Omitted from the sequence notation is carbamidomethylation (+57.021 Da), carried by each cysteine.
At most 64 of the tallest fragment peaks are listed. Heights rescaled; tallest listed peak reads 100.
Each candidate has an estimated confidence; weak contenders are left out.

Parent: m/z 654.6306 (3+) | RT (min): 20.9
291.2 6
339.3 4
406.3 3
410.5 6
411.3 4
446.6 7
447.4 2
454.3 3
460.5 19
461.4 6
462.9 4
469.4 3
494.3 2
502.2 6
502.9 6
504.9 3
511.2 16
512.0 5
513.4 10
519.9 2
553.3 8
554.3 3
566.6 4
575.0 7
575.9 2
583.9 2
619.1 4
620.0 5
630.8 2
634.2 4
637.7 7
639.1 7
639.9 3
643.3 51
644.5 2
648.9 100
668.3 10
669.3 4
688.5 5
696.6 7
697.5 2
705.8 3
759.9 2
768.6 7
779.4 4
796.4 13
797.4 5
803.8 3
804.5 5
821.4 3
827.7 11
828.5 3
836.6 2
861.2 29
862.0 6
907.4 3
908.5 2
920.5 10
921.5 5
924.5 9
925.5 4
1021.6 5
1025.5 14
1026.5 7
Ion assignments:
ion	m/z
y3	291.2
y4	406.3
y5	553.3
y6	668.3
y7	796.4
y8	924.5
y8++	462.9
y9	1025.5
y9++	513.4
y11++	620.0
y12++	688.5
y15++	861.2
b9++	519.9
b10++	583.9
b3-NH3	339.3
b7-NH3	821.4
b8-H2O++	460.5
b14-H2O++	827.7
b9-H2O++ or b9-NH3++	511.2
parent-H2O+++	648.9
y5 isotope	554.3
y6 isotope	669.3
y7 isotope	797.4
y8 isotope	925.5
y9 isotope	1026.5
Peptide: QLNACHNVTQQDFDSGK
Conf.: confident
Modifications: only the fixed ones | Molecular formula: C80H124N26O30S | Calculated monoisotopic mass: 1960.8697 Da | Error: +0.1 ppm | Explained intensity: 58% | Bond coverage: 10 of 16

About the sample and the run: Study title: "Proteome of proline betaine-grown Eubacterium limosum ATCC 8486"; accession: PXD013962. This sample is of Eubacterium limosum origin. The study asks which enzymes let the human gut acetogen Eubacterium limosum demethylate proline betaine to N-methyl proline. Cells grown on defined medium with proline betaine were profiled by proteomics, and the proteomes were compared with lactate-grown cells to find the proline betaine:tetrahydrofolate methyltransferase system. Anaerobic cultures harvested at OD600 0.45; cryogrinding, RIPA and urea/thiourea lysis, TCA precipitation, trypsin digestion; 2D LC (high-pH C18, 8 fractions, then low-pH C18) on Orbitrap Fusion with CID/ETD ion-trap MS2. The sample: strain: ATCC 8486; material: cells; medium: defined medium with 50 mM proline betaine; treatment: growth substrate proline betaine. The proteins were cleaved with trypsin. Spectra were acquired on Orbitrap Fusion. Fragments were measured at unit resolution, so match them within 0.5 m/z.